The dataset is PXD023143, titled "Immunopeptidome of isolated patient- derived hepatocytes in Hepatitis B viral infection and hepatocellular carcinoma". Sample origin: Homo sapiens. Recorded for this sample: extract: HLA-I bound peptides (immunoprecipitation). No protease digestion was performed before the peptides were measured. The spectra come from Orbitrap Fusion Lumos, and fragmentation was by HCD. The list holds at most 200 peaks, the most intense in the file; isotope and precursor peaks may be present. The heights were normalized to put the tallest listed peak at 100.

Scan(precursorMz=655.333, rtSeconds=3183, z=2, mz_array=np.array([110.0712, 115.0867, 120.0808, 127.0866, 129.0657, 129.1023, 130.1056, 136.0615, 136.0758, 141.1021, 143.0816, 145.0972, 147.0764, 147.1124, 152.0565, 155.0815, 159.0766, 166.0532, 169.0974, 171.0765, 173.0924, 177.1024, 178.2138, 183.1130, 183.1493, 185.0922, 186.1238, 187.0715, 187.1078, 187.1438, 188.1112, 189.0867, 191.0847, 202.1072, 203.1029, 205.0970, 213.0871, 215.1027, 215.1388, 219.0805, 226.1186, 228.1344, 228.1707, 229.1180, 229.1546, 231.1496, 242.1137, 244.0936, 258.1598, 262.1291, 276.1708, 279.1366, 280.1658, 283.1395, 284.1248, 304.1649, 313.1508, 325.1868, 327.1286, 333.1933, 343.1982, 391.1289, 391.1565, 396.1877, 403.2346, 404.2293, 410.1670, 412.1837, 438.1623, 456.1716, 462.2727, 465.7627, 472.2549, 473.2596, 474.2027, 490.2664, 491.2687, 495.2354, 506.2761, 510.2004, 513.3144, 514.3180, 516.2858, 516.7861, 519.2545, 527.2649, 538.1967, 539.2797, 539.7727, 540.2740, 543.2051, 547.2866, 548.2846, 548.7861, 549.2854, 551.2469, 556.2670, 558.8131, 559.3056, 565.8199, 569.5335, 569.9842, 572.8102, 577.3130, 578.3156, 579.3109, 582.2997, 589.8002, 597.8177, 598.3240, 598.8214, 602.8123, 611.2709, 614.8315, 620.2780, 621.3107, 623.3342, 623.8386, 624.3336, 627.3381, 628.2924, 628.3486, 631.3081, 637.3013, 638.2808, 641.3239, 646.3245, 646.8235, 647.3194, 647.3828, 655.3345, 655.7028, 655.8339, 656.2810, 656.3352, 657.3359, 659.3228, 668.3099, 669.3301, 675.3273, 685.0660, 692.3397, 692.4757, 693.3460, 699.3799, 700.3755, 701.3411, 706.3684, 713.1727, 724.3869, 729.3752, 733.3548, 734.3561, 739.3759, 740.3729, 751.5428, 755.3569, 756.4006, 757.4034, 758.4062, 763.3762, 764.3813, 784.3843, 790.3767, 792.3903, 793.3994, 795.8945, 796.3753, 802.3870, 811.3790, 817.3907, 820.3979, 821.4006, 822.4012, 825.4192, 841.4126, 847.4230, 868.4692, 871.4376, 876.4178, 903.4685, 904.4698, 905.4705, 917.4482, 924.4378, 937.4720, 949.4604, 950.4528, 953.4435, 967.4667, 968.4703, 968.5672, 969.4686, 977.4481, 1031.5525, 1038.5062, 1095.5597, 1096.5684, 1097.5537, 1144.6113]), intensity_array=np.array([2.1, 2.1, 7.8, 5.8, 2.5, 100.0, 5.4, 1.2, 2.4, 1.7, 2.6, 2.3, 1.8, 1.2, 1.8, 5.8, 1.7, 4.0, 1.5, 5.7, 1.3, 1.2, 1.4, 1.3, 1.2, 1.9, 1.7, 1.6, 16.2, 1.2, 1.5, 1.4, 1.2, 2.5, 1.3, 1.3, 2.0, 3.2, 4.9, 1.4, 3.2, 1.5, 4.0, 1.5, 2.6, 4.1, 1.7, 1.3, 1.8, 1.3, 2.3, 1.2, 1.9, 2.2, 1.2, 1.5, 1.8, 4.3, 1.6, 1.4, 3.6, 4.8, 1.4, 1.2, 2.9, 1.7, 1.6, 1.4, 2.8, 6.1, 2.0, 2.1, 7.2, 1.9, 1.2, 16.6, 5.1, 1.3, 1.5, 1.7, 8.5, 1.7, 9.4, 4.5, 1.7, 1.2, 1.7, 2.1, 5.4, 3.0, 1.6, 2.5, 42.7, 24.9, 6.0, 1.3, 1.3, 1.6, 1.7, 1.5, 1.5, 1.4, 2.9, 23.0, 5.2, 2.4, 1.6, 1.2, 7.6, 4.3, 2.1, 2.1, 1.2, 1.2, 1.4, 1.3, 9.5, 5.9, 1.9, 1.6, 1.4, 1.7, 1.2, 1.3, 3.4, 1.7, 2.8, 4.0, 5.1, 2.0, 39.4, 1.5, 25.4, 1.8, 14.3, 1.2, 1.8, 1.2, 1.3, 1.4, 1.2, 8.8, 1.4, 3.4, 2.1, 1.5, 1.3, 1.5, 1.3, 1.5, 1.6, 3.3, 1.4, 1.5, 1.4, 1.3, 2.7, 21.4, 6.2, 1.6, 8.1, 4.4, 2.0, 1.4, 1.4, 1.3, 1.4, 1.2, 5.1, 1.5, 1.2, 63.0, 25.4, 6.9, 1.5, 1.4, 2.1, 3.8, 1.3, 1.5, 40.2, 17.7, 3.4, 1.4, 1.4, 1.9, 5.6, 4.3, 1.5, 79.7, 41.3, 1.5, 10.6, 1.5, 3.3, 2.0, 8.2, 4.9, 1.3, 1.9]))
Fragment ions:
mz,ion
120.0808,immonium F
129.0657,int GA
159.0766,int AD-CO
166.0532,y1
177.1024,int FG-CO
187.0715,int AD
187.1078,a2
188.1112,a2 M+1
205.0970,int FG
215.1027,b2
215.1388,y2-CH4SO
228.1707,int VK
244.0936,int GAD
276.1708,int KF
279.1366,y2
325.1868,b3-H2O
333.1933,int KFG
343.1982,b3
404.2293,int KFGA
462.2727,a4
472.2549,b4-H2O
473.2596,b4-H2O M+1
490.2664,b4
491.2687,b4 M+1
506.2761,y4
513.3144,y5-CH4SO
514.3180,y5-CH4SO M+1
516.2858,y10-CH4SO 2+
516.7861,y10-CH4SO 2+ M+1
539.2797,y10-H2O 2+
539.7727,y10-NH3 2+
540.2740,y10-NH3 2+ M+1
547.2866,b5
548.2846,y10 2+
548.7861,y10 2+ M+1
549.2854,y10 2+ M+2
565.8199,y11-CH4SO 2+
572.8102,b11 2+
577.3130,y5
578.3156,y5 M+1
597.8177,y11 2+
598.3240,y11 2+ M+1
598.8214,y11 2+ M+2
623.3342,parent-CH4SO 2+
623.8386,parent-CH4SO 2+ M+1
646.3245,parent-H2O 2+
646.8235,parent-NH3 2+
647.3194,parent-NH3 2+ M+1
655.3345,parent 2+
655.8339,parent 2+ M+1
656.3352,parent 2+ M+2
692.3397,y6
693.3460,y6 M+1
699.3799,y7-CH4SO
733.3548,b7
734.3561,b7 M+1
756.4006,y8-CH4SO
757.4034,y8-CH4SO M+1
758.4062,y8-CH4SO M+2
763.3762,y7
764.3813,y7 M+1
802.3870,y8-H2O
820.3979,y8
821.4006,y8 M+1
822.4012,y8 M+2
903.4685,y9-CH4SO
904.4698,y9-CH4SO M+1
905.4705,y9-CH4SO M+2
949.4604,y9-H2O
967.4667,y9
968.4703,y9 M+1
969.4686,y9 M+2
1095.5597,y10
1096.5684,y10 M+1
1144.6113,b11
Putative IDs: {"DVKFGADARALM(ox)": "99%"}
Formula: C56H92N16O18S; Monoisotopic mass: 1308.6496 Da; Measured neutral mass: 1308.651 Da